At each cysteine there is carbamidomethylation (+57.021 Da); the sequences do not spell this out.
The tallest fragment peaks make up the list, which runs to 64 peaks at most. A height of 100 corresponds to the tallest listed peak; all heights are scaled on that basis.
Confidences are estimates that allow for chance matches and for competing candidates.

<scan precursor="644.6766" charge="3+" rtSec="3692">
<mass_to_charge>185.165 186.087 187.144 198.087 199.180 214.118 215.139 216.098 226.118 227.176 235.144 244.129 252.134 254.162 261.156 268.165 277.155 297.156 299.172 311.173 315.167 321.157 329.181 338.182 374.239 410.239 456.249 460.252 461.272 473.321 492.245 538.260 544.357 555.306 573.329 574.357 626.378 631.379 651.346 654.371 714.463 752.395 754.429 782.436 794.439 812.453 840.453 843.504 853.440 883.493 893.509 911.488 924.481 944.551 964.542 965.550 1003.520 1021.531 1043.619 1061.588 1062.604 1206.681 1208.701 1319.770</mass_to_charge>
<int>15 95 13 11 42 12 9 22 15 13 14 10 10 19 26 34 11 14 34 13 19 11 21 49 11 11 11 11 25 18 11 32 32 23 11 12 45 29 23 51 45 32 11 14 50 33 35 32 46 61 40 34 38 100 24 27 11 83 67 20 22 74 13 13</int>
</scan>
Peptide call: PRPFGVWAPATTLAEYR, 99%
PTMs: none | Elemental formula: C91H134N24O23 | Calculated monoisotopic mass: 1931.0054 Da | Precursor mass error: +1.3 ppm | Explained intensity: 35% | Cleavages seen: 11 of 16 | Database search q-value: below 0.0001 | Source protein: Cytochrome c oxidase VII (LMXM_25_1130, E9AXJ2) | Location: 2-18 | Precursor neutral mass: 1931.008 Da
Fragment ions: y2 (338.182), y4 (538.260), y5 (651.346), y6 (752.395), y7 (853.440), y8 (924.481), y9 (1021.531), b2 (254.162), b5 (555.306), b6 (654.371), b7 (840.453), b8 (911.488), b8 2+ (456.249), y2-NH3 (321.157), y9-H2O (1003.520), a6 (626.378), a7 (812.453), a8 (883.493)
Likely co-fragmented peptide: LLPAVYGLSLNK (2+, m/z 644.39): b2 (227.176), y2 (261.156), y3 (374.239), y4 (461.272), y5 (574.357), y6 (631.379), y7 (794.439), y8 (893.509), y9 (964.542)

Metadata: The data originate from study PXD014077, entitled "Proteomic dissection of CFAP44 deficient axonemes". The sample was sourced from Leishmania mexicana MHOM/GT/2001/U1103. Conditions of this sample: strain: MHOM/GT/2001/U1103 Cas9 T7; material: flagellar skeletons (axonemes) of promastigotes; genotype: parental (Cas9 T7); extract: detergent- and salt-insoluble flagellar skeleton fraction. The protease used was trypsin. Peptides were fragmented with HCD and the spectra were recorded on Q Exactive.